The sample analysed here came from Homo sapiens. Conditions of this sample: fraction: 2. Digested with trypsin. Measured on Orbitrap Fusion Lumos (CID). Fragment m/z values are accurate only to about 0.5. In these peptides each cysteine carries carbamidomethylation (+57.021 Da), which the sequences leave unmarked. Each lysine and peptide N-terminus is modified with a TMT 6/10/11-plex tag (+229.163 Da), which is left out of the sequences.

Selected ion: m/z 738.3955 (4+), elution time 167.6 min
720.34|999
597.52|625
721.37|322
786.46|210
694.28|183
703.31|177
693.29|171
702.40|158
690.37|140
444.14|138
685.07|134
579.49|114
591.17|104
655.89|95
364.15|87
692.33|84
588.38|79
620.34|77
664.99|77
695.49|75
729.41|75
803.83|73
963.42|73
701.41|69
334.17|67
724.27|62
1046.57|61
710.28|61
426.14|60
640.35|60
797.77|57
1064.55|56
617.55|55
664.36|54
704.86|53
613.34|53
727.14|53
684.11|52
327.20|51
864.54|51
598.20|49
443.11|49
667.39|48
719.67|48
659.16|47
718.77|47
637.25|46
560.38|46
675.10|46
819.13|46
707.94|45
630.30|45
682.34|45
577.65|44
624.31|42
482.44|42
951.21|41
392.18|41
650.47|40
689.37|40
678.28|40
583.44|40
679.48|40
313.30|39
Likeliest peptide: TATFTIVTEDAGEGGLDLAIEGPSK 90%
Modifications: only the fixed ones
Formula: C124[13C]8H214N28[15N]2O45
Precursor error: -2.0 ppm
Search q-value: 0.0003
Source protein: Filamin-B (FLNB, O75369)
Species: Homo sapiens
Measured neutral mass: 2949.553 Da
Order not fixed by the main ion series: T1-F4, T5-I6, D10-A11, G12-E13, G14-G22, P23-K25
Explained peaks: 560.38 y3 | 597.52 b9(2+) | 650.47 b4 | 690.37 b11(2+) | 693.29 y12(2+) | 786.46 y14(2+) | 864.54 b6 | 963.42 b7 | 1064.55 b8